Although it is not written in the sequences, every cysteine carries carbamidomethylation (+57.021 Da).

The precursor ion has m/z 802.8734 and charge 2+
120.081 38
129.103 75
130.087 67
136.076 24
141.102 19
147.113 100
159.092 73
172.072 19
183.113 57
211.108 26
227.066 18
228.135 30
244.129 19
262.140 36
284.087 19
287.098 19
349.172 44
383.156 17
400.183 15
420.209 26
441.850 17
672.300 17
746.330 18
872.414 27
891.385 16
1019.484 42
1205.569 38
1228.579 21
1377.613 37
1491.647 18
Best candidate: no reliable match
Neutral mass: 1603.732 Da

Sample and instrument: The sample under study is from Rattus norvegicus. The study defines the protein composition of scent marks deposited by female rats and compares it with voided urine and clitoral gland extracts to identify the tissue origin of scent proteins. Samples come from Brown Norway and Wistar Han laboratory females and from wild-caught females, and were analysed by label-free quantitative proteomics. The digest was prepared with trypsin.